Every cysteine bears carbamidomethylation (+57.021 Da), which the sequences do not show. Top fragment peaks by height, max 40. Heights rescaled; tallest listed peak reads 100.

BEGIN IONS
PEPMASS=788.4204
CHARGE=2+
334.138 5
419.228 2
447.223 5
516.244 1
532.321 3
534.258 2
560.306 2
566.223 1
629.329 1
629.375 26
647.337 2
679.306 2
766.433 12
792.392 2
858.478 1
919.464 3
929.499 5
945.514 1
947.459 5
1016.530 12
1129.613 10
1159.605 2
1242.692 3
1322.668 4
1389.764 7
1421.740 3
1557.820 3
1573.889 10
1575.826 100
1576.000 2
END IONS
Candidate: ADFILSYHPPIFR (99%)
Modified residues: none | Molecular formula: C77H110N18O18 | Theoretical neutral mass: 1574.8245 Da | Matched intensity: 86% | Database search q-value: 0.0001
Explained peaks:
m/z 334.138: b3
m/z 419.228: a4
m/z 447.223: b4
m/z 532.321: y4
m/z 560.306: b5
m/z 629.329: b6-H2O
m/z 629.375: y5
m/z 647.337: b6
m/z 766.433: y6
m/z 792.392: b7-H2O
m/z 919.464: a8
m/z 929.499: y7
m/z 947.459: b8
m/z 1016.530: y8
m/z 1129.613: y9
m/z 1242.692: y10
m/z 1389.764: y11
m/z 1575.826: precursor

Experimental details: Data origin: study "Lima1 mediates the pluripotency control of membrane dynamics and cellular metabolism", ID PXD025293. This one is from Mus musculus. The sample: treatment: proximity-dependent biotinylation of Lima1 interactors; extract: anti-biotin antibody enrichment of biotinylated peptides. The protein sample was treated with trypsin for digestion. Data were collected on timsTOF Pro. Multiply charged fragments may be listed at their singly charged m/z, since the data were charge-deconvoluted.